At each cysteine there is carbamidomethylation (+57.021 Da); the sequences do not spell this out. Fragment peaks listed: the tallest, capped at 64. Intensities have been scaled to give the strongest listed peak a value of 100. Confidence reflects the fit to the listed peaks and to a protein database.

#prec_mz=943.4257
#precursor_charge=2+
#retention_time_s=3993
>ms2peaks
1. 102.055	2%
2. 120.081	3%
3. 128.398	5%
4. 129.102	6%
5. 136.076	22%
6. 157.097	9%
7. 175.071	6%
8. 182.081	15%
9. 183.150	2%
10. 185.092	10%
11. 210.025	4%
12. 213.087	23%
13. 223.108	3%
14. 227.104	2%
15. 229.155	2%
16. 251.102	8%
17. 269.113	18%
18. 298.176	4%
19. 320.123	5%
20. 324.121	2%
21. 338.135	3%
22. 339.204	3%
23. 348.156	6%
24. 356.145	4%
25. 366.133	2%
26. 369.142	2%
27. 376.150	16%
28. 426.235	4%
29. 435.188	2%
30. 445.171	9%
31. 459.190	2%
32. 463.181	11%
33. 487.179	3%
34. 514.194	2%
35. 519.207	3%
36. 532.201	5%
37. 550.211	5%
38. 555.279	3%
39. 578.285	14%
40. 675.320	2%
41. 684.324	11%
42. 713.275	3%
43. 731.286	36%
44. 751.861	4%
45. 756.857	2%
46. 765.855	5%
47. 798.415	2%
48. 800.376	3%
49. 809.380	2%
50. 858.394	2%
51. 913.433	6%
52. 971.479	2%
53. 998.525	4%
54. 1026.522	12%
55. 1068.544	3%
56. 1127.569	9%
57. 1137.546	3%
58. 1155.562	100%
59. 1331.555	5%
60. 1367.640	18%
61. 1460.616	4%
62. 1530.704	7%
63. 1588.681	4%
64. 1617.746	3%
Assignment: SPIQESRDLEPDYSSY (confidence 99%)
Modifications: none; Elemental formula: C81H120N20O32; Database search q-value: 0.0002; Taxon: Homo sapiens; Neutral mass: 1884.837 Da; Residues the ladder does not order: S1-P2, S6-R7, P11-D12
Annotated peaks: imm(E) = 102.055; imm(Y) = 136.076; a2 = 157.097; int SS = 175.071; y1 = 182.081; b2 = 185.092; int PD = 213.087; int EP = 227.104; y2-18 = 251.102; y2 = 269.113; b3 = 298.176; y3-18 = 338.135; int PIQ = 339.204; y3 = 356.145; int PDY = 376.150; b4 = 426.235; int PDYS = 463.181; y4 = 519.207; int PDYSS = 550.211; b5 = 555.279; b10^2 = 578.285; b12-18^2 = 675.320; b12^2 = 684.324; y6-18 = 713.275; y6 = 731.286; b13-18^2 = 756.857; b13^2 = 765.855; b7 = 798.415; b8 = 913.433; a9 = 998.525; b9 = 1026.522; a10 = 1127.569; b10-18 = 1137.546; b10 = 1155.562; b12 = 1367.640; y12 = 1460.616; b13 = 1530.704; y13 = 1588.681; b14 = 1617.746

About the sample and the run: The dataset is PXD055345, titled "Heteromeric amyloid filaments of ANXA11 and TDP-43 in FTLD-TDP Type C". The sample material stems from Homo sapiens. The sample: material: prefrontal cortex, sarkosyl-insoluble filament extract; clinical group: FTLD-TDP type C; extract: sarkosyl-insoluble, chymotrypsin digest; fraction: 1. The protein sample was treated with chymotrypsin for digestion. Instrument and fragmentation method: Q Exactive Plus, HCD.